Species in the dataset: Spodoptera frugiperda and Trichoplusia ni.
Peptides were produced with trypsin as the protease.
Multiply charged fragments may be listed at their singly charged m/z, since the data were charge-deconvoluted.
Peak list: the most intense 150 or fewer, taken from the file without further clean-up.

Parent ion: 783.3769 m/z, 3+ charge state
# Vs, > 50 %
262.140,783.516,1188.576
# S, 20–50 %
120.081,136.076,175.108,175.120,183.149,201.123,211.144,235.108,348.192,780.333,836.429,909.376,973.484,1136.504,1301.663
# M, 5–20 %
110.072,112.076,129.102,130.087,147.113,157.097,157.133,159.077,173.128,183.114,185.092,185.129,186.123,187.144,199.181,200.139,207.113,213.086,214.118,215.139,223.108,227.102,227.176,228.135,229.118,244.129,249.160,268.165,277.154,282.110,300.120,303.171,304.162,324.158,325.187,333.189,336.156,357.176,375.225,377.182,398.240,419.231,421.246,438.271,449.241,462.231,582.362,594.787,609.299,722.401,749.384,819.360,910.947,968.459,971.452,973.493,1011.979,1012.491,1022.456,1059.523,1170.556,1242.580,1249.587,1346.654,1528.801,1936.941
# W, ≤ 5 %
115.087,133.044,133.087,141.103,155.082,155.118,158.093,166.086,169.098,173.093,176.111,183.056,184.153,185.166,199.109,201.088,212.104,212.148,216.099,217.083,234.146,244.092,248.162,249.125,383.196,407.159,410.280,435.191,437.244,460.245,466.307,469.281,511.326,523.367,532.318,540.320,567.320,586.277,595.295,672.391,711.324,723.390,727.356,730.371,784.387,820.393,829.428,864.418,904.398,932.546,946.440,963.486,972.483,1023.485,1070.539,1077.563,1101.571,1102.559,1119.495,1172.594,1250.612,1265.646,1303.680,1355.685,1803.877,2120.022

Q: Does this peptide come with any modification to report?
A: No modifications to list.

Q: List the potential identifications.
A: LDPSDYENLISQHNLFEASR
Assignment confidence: 0.99

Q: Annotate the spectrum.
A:
m/z 1188.58: y10
m/z 136.08: imm Y
m/z 175.12: y1
m/z 836.43: y7
m/z 1301.66: y11
m/z 973.48: y8
m/z 120.08: imm F
m/z 201.12: a2
m/z 110.07: imm H
m/z 300.12: internal DPS
m/z 229.12: b2
m/z 609.30: y5
m/z 1011.98: y17 2+
m/z 333.19: y3
m/z 1528.80: y13
m/z 282.11: internal DPS-H2O
m/z 357.18: internal ENL
m/z 910.95: y15 2+
m/z 462.23: y4
m/z 1170.56: y10-H2O
m/z 223.11: y4-NH3 2+
m/z 594.79: y10 2+
m/z 968.46: y16 2+
m/z 407.16: internal YEN
m/z 435.19: internal FEAS
m/z 829.43: y14 2+
m/z 1803.88: y15-NH3
m/z 2120.02: y18
m/z 586.28: y10-NH3 2+
m/z 158.09: y1-NH3

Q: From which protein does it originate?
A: SFRICE_001091 (SFRICE_001091, A0A2H1WG01, Spodoptera frugiperda), residues 16 to 35; it is shared, with other genes numbering 1.

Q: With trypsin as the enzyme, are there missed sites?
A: No missed cleavages.